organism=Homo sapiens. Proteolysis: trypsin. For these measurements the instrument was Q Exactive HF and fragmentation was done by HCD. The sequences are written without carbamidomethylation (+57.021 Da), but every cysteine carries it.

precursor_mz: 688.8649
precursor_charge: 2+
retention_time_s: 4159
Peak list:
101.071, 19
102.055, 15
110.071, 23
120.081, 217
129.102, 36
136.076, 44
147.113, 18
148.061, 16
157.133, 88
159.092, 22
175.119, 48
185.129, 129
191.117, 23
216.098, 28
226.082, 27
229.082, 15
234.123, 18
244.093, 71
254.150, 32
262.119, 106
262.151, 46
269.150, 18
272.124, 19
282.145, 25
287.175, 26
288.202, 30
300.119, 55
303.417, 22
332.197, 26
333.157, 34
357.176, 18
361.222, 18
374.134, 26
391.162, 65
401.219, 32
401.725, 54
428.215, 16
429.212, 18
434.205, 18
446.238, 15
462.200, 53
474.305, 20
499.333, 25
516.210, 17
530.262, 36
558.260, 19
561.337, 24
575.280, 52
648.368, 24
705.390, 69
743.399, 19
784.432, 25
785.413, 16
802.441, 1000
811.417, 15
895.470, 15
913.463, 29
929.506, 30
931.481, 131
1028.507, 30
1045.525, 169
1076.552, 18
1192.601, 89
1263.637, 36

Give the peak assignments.
* 175.119 = y1 +R
* 262.151 = y2 +S
* 361.222 = y3 +V
* 474.305 = y4 +L
* 561.337 = y5 +S
* 648.368 = y6 +S
* 705.390 = y7 +G
* 802.441 = y8 +P
* 401.725 = y8++
* 931.481 = y9 +E
* 1045.525 = y10 +N
* 1192.601 = y11 +F
* 1263.637 = y12 +A
* 185.129 = b2 +IA
* 332.197 = b3 +F
* 446.238 = b4 +N
* 575.280 = b5 +E
* 784.432 = y8-H2O
* 785.413 = y8-NH3
* 1028.507 = y10-NH3
* 429.212 = b4-NH3
* 558.260 = b5-NH3
* 157.133 = a2
* 216.098 = internal NE-CO
* 226.082 = internal NE-H2O
* 234.123 = internal FN-CO
* 244.093 = internal NE
* 262.119 = internal FN
* 333.157 = internal AFN
* 391.162 = internal FNE
* 462.200 = internal AFNE
* 102.055 = imm(E)
* 120.081 = imm(F)

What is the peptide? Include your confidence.
IAFNEPGSSLVSR
Est. probability: 99%

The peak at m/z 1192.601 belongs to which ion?
m/z 1192.601 is assigned as y11, that is, the last 11 residues (FNEPGSSLVSR), charge 1+.